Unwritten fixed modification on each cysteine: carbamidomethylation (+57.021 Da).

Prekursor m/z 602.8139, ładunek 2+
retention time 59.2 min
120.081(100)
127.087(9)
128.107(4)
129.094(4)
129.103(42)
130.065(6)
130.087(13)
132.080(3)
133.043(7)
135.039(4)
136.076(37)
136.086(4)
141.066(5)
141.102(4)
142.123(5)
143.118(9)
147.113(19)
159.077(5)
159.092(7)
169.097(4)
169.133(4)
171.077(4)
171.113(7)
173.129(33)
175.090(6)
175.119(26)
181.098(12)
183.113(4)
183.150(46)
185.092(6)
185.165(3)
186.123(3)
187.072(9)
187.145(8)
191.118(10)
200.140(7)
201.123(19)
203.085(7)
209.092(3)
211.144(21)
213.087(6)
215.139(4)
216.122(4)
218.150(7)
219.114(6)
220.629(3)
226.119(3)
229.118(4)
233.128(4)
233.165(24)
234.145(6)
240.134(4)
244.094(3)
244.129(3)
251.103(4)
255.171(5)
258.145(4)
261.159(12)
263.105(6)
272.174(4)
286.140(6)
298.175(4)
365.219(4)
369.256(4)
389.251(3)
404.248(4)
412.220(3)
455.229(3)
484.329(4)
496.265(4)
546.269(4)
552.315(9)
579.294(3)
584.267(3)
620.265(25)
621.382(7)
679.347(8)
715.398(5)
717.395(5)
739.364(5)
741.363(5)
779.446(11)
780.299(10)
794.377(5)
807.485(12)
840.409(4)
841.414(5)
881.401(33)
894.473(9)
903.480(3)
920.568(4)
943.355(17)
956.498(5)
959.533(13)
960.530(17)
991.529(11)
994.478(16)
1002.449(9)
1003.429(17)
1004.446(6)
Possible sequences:
#1 LPISDAQDFAK: firm, 99%
PTMs: none
Formula: C54H85N13O18
Monoisotopic mass: 1203.6136 Da
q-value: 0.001
Explained peaks: 120.081 immonium F, 183.150 a2, 129.103 y1-H2O, 881.401 y8, 211.144 b2, 147.113 y1, 201.123 y2-NH3, 994.478 y9, 130.087 y1-NH3, 679.347 y6, 200.140 y2-H2O, 218.150 y2, 794.377 y7, 365.219 y3, 840.409 b8, 546.269 y10 2+, 298.175 int. PIS

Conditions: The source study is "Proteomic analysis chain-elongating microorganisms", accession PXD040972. Sample details: organism: Clostridium kluyveri-dominated enrichment culture; material: cell pellet; medium: mineral medium. Protease used: trypsin. How were the spectra acquired? On Q Exactive, using HCD.